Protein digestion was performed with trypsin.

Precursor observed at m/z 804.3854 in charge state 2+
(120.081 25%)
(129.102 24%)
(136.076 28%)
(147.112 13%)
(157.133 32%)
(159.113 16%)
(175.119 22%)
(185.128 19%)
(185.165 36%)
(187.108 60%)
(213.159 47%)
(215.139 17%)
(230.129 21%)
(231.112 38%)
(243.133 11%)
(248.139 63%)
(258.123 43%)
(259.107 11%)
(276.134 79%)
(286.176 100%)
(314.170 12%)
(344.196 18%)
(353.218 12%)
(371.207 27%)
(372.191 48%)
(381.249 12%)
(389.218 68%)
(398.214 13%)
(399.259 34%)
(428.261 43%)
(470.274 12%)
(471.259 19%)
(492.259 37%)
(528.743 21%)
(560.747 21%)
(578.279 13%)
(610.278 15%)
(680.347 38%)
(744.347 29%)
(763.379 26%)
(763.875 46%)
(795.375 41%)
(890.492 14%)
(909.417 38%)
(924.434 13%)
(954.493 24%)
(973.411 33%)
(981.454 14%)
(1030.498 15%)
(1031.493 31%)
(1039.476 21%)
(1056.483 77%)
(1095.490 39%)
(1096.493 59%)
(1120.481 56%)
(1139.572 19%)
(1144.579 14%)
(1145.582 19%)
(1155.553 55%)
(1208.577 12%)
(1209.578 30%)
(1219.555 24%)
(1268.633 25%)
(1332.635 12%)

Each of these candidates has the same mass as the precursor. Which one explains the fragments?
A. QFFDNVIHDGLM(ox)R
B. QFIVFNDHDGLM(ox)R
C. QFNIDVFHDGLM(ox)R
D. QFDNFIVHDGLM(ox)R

Candidate B: QFIVFNDHDGLM(ox)R.

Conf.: 0.99
Peak assignments:
* 120.08 = F immonium
* 175.12 = y(1)
* 248.14 = a(2)
* 258.12 = b(2)-H2O
* 259.11 = b(2)-NH3
* 276.13 = b(2)
* 371.21 = b(3)-H2O
* 372.19 = b(3)-NH3
* 389.22 = b(3)
* 428.26 = y(4)-CH4SO
* 470.27 = b(4)-H2O
* 471.26 = b(4)-NH3
* 492.26 = y(4)
* 528.74 = y(9)-CH4SO²⁺
* 560.75 = y(9)²⁺
* 578.28 = y(10)-CH4SO²⁺
* 610.28 = y(10)²⁺
* 680.35 = y(6)-CH4SO
* 744.35 = y(6)
* 795.38 = p-H2O²⁺
* 909.42 = y(8)-CH4SO
* 973.41 = y(8)
* 1056.48 = y(9)-CH4SO
* 1120.48 = y(9)
* 1155.55 = y(10)-CH4SO
* 1219.56 = y(10)
* 1268.63 = y(11)-CH4SO
* 1332.64 = y(11)